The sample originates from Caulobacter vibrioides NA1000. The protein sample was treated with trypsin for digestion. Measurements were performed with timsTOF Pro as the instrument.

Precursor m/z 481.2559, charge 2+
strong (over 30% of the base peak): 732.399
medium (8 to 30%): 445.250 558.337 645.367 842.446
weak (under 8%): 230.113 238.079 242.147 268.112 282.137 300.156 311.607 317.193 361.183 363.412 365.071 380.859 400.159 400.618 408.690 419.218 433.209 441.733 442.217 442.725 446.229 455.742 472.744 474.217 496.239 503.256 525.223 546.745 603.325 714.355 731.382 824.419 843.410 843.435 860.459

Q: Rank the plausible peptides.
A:
1. TQSSLQAAR: 99%

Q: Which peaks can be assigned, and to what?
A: 732.399 is y7, 445.250 is y4, 645.367 is y6, 842.446 is y8-H2O, 558.337 is y5, 843.435 is y8-NH3, 317.193 is y3, 860.459 is y8, 472.744 is p-NH3++, 242.147 is internal LQ, 230.113 is b2

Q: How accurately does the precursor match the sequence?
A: Referenced to the computed m/z of 481.2567, the error is -1.7 ppm.

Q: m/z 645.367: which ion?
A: m/z 645.367 is labelled y6, which refers to the last 6 residues (SLQAAR), charge 1+.